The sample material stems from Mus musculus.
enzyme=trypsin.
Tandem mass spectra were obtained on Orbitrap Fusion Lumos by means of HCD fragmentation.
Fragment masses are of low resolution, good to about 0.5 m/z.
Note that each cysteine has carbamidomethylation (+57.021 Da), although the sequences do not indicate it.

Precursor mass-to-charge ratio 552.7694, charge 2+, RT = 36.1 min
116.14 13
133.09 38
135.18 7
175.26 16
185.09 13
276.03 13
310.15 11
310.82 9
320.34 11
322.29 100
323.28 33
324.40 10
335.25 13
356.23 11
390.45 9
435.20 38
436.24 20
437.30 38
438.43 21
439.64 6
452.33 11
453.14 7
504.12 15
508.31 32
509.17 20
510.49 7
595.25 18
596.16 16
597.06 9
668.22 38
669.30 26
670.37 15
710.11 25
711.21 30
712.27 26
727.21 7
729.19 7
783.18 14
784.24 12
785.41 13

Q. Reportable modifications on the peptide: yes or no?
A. None.

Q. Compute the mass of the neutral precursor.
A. Multiplying (m/z − 1.00728) by 2 gives a neutral mass of 1103.524 Da.

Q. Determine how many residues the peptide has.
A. It contains 9 residues.

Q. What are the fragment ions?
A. y1 +R (175.26); y2 +F (322.29); y5 +MTN (668.22); b4 (437.30); b7 +MTN (783.18)

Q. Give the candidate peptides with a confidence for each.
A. {"DHALMTNFR": "85%"}

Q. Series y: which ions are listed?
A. y1, y2 and y5.

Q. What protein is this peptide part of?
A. Synaptonemal complex central element protein 2 (Syce2, Q505B8), residues 80 to 88.